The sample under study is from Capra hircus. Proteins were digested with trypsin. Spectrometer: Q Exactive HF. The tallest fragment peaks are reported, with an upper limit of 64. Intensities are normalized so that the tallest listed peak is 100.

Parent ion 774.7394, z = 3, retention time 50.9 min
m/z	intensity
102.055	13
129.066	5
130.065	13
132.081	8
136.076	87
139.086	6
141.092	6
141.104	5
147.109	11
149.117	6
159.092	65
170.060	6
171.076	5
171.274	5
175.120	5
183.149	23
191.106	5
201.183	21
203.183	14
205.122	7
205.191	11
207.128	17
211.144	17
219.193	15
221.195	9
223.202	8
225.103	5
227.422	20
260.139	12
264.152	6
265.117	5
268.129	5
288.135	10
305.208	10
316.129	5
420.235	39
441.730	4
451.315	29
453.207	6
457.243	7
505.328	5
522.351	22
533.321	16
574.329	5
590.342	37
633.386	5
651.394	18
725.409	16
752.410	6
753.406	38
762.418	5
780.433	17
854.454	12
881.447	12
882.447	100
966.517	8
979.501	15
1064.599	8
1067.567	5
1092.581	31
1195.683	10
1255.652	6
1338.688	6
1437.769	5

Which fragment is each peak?
451.315 y1 +K[+304.2054]; 522.351 y2 +A; 651.394 y3 +E; 780.433 y4 +E; 966.517 y5 +W; 1067.567 y6 +T; 420.235 b1 +[+304.2054]-D; 533.321 b2 +L; 590.342 b3 +G; 753.406 b4 +Y; 882.447 b5 +E; 979.501 b6 +P; 1092.581 b7 +L; 1255.652 b8 +Y; 633.386 y3-H2O; 762.418 y4-H2O; 1338.688 b9-H2O; 505.328 a2; 725.409 a4; 854.454 a5; 183.149 internal PL-CO; 211.144 internal PL; 260.139 internal TW-CO; 265.117 internal YT; 288.135 internal TW; 316.129 internal WE; 102.055 imm(E); 136.076 imm(Y); 159.092 imm(W); 305.208 cleaved tag

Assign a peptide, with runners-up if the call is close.
[+304.2054]-DLGYEPLYTWEEAK[+304.2054]
Conf.: 99%
Also possible: -